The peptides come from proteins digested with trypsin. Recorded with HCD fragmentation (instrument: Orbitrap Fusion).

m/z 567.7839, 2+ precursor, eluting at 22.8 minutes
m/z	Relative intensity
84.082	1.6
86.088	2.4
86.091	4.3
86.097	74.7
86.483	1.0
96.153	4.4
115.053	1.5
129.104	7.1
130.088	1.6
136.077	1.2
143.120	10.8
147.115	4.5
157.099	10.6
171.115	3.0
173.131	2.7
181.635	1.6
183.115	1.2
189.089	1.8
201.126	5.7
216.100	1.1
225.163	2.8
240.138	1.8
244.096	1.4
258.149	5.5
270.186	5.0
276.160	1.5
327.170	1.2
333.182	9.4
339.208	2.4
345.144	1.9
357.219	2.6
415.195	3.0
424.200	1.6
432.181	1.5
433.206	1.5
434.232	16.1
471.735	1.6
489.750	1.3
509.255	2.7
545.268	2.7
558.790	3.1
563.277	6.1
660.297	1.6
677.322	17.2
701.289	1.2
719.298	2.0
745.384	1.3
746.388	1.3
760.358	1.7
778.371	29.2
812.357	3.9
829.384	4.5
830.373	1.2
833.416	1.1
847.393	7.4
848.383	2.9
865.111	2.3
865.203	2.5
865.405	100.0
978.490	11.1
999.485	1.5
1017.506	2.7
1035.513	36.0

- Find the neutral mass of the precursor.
  1133.553 Da, the result of (m/z minus 1.00728) times 2.

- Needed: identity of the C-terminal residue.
  Lysine, written K.

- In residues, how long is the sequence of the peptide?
  11 residues long.

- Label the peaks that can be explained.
  * 147.115 = y1+ +K
* 276.160 = y2+ +E
* 333.182 = y3+ +G
* 434.232 = y4+ +T
* 563.277 = y5+ +E
* 677.322 = y6+ +N
* 778.371 = y7+ +T
* 865.405 = y8+ +S
* 433.206 = y8++
* 978.490 = y9+ +I
* 489.750 = y9++
* 1035.513 = y10+ +G
* 157.099 = b2+ +VG
* 270.186 = b3+ +I
* 357.219 = b4+ +S
* 130.088 = y1-NH3+
* 258.149 = y2-H2O+
* 545.268 = y5-H2O+
* 660.297 = y6-NH3+
* 760.358 = y7-H2O+
* 847.393 = y8-H2O+
* 848.383 = y8-NH3+
* 424.200 = y8-H2O++
* 1017.506 = y10-H2O+
* 509.255 = y10-H2O++
* 339.208 = b4-H2O+
* 129.104 = a2+
* 558.790 = p-H2O++
* 143.120 = int(GI-CO)
* 171.115 = int(GI)
* 173.131 = int(IS-CO)
* 183.115 = int(IS-H2O)
* 189.089 = int(ST)
* 201.126 = int(IS)
* 216.100 = int(TN)
* 244.096 = int(NE)
* 345.144 = int(TNE)
* 432.181 = int(STNE)
* 84.082 = imm K-NH3
* 86.097 = imm L/I

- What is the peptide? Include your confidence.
  VGISTNETGEK
How sure: very strong
Next best: nothing close

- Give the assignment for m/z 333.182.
  The peak at m/z 333.182 is assigned to y3+, which represents the last 3 residues (GEK), charge 1+.

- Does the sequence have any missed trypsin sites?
  Missed cleavages: none.

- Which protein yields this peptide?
  (thale cress) hypothetical protein (AT9943_LOCUS7823, A0A7G2EE86), residues 146 to 156 (other genes whose proteins hold it: 3).

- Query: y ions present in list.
  y1, y2, y3, y4, y5, y6, y7, y8, y9 and y10.